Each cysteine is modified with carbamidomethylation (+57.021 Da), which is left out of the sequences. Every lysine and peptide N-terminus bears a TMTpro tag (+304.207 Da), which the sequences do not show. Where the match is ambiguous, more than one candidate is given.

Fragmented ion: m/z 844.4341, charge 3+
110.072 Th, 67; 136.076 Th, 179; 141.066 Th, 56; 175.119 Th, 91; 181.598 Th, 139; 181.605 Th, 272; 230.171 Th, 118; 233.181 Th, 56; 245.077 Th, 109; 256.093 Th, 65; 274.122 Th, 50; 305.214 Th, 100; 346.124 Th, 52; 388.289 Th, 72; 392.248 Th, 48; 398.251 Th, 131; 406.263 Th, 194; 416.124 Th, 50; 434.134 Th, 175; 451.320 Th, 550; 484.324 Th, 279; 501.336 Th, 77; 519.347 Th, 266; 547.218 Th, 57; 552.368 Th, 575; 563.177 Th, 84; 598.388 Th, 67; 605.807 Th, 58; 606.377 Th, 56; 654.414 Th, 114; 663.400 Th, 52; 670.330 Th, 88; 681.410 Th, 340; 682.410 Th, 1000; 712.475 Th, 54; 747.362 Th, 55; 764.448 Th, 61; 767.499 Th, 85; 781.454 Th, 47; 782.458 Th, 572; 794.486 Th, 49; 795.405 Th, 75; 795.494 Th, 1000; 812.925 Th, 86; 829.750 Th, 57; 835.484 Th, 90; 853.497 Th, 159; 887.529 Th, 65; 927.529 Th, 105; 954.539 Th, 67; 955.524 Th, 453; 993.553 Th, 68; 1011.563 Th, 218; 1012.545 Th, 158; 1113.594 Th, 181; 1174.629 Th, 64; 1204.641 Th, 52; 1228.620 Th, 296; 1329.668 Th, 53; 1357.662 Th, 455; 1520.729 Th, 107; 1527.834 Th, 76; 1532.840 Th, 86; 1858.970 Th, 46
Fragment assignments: 451.320 is y1 +K, 552.368 is y2 +T, 681.410 is y3 +E, 782.458 is y4 +T, 853.497 is y5 +A, 954.539 is y6 +T, 1011.563 is y7 +G, 1174.629 is y8 +Y, 406.263 is b1 +T, 519.347 is b2 +L, 682.410 is b3 +Y, 795.494 is b4 +L, 955.524 is b5 +C, 1012.545 is b6 +G, 1113.594 is b7 +T, 1228.620 is b8 +D, 1357.662 is b9 +E, 1520.729 is b10 +Y, 663.400 is y3-H2O, 764.448 is y4-H2O, 835.484 is y5-H2O, 993.553 is y7-H2O, 501.336 is b2-H2O, 654.414 is a3, 767.499 is a4, 927.529 is a5, 1329.668 is a9, 245.077 is DE internal, 274.122 is LC internal, 346.124 is TDE internal, 434.134 is CGTD internal, 136.076 is immonium Y, 305.214 is intact tag
Best hit: TLYLCGTDEYGTATETK
Posterior probability: 0.99
Close rivals: none
PTMs: only the fixed ones
Molecular formula: C98[13C]14H177N21[15N]4O38S
Monoisotopic mass: 2530.2758 Da
Intensity explained: 76%
Bond coverage: 16 of 16
Protein: Methionine--tRNA ligase, cytoplasmic (Mars1, Q68FL6)
Protein positions: 307-323
Taxon: Mus musculus
Neutral mass: 2530.280 Da
Cleavage: one end was not made by the enzyme
Residues the ladder does not order: none

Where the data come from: This one is from Mus musculus. Experimental condition: multiplex: pooled TMTpro-16plex channels of mixed experimental conditions. Protease: trypsin. Which instrument and fragmentation? Orbitrap Eclipse and HCD.